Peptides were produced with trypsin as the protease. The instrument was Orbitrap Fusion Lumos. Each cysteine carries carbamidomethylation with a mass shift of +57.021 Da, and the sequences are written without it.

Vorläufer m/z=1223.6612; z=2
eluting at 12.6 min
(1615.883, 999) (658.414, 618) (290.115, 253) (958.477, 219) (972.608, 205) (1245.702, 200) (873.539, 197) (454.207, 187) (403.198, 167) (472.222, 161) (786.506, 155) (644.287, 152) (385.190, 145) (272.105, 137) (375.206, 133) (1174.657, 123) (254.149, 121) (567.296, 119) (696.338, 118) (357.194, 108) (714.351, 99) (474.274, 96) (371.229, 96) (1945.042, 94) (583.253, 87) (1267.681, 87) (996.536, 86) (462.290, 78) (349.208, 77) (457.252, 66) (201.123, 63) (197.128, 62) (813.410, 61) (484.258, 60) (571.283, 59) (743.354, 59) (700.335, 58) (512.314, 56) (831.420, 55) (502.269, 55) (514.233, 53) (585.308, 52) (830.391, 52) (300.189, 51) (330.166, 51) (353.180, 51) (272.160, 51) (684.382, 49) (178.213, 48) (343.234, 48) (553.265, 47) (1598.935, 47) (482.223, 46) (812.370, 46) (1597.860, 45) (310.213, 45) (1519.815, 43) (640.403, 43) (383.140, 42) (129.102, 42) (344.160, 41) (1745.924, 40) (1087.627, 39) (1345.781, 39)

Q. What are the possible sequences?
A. MGTLVSLEPSSVASDVSKPVLTTK
Match confidence: 99%

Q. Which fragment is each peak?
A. 129.102 y1-H2O | 197.128 internal PV | 201.123 internal SL | 254.149 internal GTL-H2O | 272.105 b3-H2O | 272.160 internal GTL | 290.115 b3 | 300.189 internal LVS | 310.213 internal PVL | 330.166 internal SLE | 349.208 y3 | 371.229 internal GTLV | 375.206 a4 | 385.190 b4-H2O | 403.198 b4 | 462.290 y4 | 474.274 a5 | 484.258 b5-H2O | 502.269 b5 | 571.283 b6-H2O | 640.403 y6-H2O | 658.414 y6 | 684.382 b7-H2O | 786.506 y7 | 813.410 b8-H2O | 831.420 b8 | 873.539 y8 | 972.608 y9 | 1087.627 y10 | 1174.657 y11 | 1245.702 y12 | 1597.860 y16-H2O | 1615.883 y16 | 1945.042 y19

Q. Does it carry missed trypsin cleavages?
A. Missed cleavages: none.

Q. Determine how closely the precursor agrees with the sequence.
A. The theoretical value, m/z 1223.6591, yields a relative error of +1.7 ppm.

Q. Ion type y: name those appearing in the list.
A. y3, y4, y6, y7, y8, y9, y10, y11, y12, y16 and y19.

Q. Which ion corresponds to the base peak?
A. Identity of m/z 1615.883: y16 - the last 16 residues (PSSVASDVSKPVLTTK), charge 1+.